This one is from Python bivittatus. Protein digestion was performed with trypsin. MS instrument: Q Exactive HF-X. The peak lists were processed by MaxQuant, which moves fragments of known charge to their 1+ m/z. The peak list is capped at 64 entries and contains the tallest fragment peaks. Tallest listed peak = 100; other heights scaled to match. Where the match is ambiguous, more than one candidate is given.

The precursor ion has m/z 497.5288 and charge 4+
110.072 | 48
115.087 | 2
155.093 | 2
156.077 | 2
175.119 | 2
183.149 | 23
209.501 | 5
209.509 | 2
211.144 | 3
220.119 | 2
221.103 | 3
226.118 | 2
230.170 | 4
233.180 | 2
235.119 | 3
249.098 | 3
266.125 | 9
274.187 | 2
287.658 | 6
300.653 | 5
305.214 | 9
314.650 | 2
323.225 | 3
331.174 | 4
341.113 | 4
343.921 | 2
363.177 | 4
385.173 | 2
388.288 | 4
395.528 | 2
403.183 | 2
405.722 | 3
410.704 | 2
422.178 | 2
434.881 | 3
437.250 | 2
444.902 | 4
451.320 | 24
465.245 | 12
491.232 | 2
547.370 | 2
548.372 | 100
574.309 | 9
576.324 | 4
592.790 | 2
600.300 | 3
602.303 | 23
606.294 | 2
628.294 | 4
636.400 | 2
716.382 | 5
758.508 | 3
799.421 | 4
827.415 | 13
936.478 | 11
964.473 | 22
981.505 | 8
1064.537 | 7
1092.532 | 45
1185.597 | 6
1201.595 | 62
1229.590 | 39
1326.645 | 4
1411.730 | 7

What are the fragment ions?
y1 (451.320); y2 (548.372); y4 (758.508); b1 (465.245); b2 (602.303); b4 (827.415); b5 (964.473); b6 (1092.532); b7 (1229.590); b8 (1326.645); b7-H2O^2 (606.294); a1 (437.250); a2 (574.309); a4 (799.421); a5 (936.478); a6 (1064.537); a7 (1201.595); internal PL-CO (183.149); internal PL (211.144); internal PQ (226.118); internal HP (235.119); internal QH (266.125); internal HPQ (363.177); internal HQH (403.183); internal PQHQ (491.232); internal PQHQH (628.294); immonium H (110.072); cleaved tag (305.214)

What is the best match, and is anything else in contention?
1. [TMTpro]-C[Carbamidomethyl]HPQHQHPLPK[TMTpro] (99%)

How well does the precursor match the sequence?
The m/z calculates to 497.5290, so the error is -0.3 ppm.

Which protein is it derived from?
Transmembrane protein 143 isoform X1 (TMEM143, A0A9F5MT19), residues 359 to 369.

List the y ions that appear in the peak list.
y1, y2 and y4.